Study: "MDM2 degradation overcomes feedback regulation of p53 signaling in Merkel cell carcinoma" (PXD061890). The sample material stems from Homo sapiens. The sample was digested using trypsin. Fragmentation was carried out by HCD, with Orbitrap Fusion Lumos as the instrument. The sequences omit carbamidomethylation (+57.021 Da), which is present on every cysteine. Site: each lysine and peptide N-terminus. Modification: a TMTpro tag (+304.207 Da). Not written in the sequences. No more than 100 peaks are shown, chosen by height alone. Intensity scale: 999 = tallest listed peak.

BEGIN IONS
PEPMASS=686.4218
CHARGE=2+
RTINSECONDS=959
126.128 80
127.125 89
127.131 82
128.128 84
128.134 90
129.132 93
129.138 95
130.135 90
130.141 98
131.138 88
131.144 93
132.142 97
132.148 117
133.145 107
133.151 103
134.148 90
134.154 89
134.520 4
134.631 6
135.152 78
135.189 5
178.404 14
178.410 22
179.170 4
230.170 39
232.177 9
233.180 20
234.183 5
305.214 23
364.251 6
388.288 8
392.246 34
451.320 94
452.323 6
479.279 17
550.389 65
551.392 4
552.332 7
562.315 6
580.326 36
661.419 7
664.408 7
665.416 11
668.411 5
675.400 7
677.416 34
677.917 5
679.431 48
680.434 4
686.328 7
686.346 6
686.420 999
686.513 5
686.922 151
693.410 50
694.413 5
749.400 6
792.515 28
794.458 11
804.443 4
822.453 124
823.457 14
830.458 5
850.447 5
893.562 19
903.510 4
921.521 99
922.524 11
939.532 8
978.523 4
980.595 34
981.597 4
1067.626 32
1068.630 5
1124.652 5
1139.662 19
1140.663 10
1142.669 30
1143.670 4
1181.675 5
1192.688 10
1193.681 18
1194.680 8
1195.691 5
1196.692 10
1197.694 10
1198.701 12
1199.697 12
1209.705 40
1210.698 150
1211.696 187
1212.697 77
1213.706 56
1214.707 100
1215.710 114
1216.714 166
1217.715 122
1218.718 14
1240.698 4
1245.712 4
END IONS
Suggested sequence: SSTLEVK [almost certain]
Modified residues: only the fixed ones
Chemical formula: C48[13C]14H108N10[15N]4O19
Intensity explained: 72%
Bonds covered: 6 of 6
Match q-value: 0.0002
Source protein: Transcription initiation factor TFIID subunit 12 (TAF12, Q16514)
Organism: Homo sapiens
Order not shown by the fragments: none
Ion assignments: 126.128 reporter, 127.125 reporter, 127.131 reporter, 128.128 reporter, 128.134 reporter, 129.132 reporter, 129.138 reporter, 130.135 reporter, 130.141 reporter, 131.138 reporter, 131.144 reporter, 132.142 reporter, 132.148 reporter, 133.145 reporter, 133.151 reporter, 134.148 reporter, 134.154 reporter, 135.152 reporter, 305.214 cleaved tag, 364.251 a1, 392.246 b1, 451.320 y1, 452.323 y1 iso1, 479.279 b2, 550.389 y2, 551.392 y2 iso1, 552.332 a3, 562.315 b3-18, 580.326 b3, 661.419 y3-18, 665.416 a4, 675.400 b4-18, 677.416 parent-18^2+, 677.917 parent-18^2+ iso1, 679.431 y3, 680.434 y3 iso1, 686.420 parent^2+, 686.922 parent^2+ iso1, 693.410 b4, 694.413 b4 iso1, 792.515 y4, 794.458 a5, 804.443 b5-18, 822.453 b5, 823.457 b5 iso1, 893.562 y5, 903.510 b6-18, 921.521 b6, 922.524 b6 iso1, 980.595 y6, 981.597 y6 iso1